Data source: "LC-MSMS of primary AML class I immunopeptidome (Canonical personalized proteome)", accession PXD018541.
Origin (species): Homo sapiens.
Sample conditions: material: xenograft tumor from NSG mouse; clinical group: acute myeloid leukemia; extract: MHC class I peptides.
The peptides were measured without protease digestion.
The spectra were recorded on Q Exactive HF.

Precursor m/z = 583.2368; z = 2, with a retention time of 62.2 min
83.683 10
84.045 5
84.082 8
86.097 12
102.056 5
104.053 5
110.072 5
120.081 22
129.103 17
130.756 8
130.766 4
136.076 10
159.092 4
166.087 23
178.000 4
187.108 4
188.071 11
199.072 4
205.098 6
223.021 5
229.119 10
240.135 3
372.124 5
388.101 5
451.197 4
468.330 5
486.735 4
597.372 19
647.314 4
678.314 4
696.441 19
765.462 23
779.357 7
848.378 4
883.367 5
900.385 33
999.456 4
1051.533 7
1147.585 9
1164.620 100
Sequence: [-17.0265]-QEMM[+15.9949]ENAKW
How sure: 85%
Modified residues: cyclisation to pyroglutamate on the N-terminus and oxidation on M4
Calculated monoisotopic mass: 1164.4580 Da
Explained intensity: 9%
Bond coverage: 3 of 8
Species: Homo sapiens
Observed mass: 1164.459 Da
Order taken from the database: Q1-M3, E5-K8
Fragment ions:
84.05  a(1)
84.08  Imm-K-NH3
102.06  Imm-E
104.05  Imm-M
159.09  Imm-W
205.10  y(1)
372.12  b(3)
647.31  y(5)